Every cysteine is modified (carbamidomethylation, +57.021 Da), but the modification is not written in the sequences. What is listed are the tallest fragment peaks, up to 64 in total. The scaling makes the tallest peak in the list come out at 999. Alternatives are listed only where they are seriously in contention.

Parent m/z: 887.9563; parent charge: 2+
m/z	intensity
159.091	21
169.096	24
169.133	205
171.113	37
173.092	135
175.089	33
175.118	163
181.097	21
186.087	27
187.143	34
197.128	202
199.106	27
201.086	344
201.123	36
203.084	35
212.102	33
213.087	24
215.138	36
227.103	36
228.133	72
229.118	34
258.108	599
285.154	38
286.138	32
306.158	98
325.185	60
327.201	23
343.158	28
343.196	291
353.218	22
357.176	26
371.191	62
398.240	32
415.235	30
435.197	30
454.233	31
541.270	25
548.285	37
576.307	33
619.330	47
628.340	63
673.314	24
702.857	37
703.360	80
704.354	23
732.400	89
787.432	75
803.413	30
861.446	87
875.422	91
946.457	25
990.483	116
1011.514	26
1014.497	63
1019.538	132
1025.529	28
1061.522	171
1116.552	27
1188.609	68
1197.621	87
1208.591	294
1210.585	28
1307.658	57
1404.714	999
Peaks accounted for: 169.133 is PV-CO internal, 171.113 is GI internal, 173.092 is a2, 175.118 is y1, 197.128 is PV internal, 201.086 is b2, 258.108 is b3, 306.158 is y2, 343.196 is a4, 371.191 is b4, 415.235 is PVFA internal, 435.197 is y3, 548.285 is y4, 673.314 is PVFAEE internal, 702.857 is y12++, 732.400 is y6, 861.446 is y7, 990.483 is y8, 1061.522 is y9, 1208.591 is y10, 1307.658 is y11, 1404.714 is y12
Rank 1: AEGIPVFAEELALEMR 0.99
Mods: none
Formula: C79H127N19O25S
Precursor mass error: +0.5 ppm
Share of listed intensity explained: 70%
Bond coverage: 13 of 15
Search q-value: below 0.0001
Protein match: Adenylate/guanylate cyclase (SPOA0207, Q5LL22)
Position in protein: 493-508
Species: Ruegeria pomeroyi
Neutral mass: 1773.898 Da

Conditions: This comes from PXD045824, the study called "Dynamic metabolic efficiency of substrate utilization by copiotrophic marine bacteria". Species listed for the study: Alteromonas macleodii and Ruegeria pomeroyi DSS-3. The sample: strain: DSS-3; material: cells; medium: acetate. Digestion of the proteins employed trypsin. The mass spectrometer used for acquisition was Orbitrap Fusion.